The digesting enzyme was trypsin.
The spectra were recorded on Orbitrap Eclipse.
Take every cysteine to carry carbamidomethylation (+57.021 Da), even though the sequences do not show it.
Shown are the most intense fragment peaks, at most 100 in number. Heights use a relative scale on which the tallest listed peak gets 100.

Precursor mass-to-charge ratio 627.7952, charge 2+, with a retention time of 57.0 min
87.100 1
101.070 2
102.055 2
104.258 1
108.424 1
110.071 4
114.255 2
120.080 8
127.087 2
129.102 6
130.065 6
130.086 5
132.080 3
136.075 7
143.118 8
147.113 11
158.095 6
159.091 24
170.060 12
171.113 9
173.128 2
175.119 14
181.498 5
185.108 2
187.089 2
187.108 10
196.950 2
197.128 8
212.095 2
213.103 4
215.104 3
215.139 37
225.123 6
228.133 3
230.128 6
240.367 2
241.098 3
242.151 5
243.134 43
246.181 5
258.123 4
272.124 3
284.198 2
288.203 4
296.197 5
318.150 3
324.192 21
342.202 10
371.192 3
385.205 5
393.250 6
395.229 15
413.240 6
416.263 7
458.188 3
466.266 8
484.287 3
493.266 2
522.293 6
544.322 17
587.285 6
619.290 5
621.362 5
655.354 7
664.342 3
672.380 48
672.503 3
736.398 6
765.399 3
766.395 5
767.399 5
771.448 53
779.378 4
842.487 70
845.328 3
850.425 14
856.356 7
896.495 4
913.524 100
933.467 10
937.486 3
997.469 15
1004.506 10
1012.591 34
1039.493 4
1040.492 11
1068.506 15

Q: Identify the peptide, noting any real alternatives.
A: {"WAM[Oxidation]NDVEFVK": "confident"}

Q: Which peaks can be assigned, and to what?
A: 147.113 = y1, 246.181 = y2, 393.250 = y3, 522.293 = y4, 621.362 = y5, 736.398 = y6, 850.425 = y7, 997.469 = y8, 1068.506 = y9, 258.123 = b2, 129.102 = y1-H2O, 130.086 = y1-NH3, 933.467 = y8-CH4SO, 1004.506 = y9-CH4SO, 230.128 = a2, 619.290 = precursor-NH3(2+), 102.055 = imm(E), 120.080 = imm(F), 159.091 = imm(W)
Probably mixed in: ELVAAVQQQLR (2+, m/z 627.86): 175.119 = y1, 243.134 = b2, 288.203 = y2, 342.202 = b3, 413.240 = b4, 416.263 = y3, 544.322 = y4, 672.380 = y5, 771.448 = y6, 842.487 = y7, 913.524 = y8, 1012.591 = y9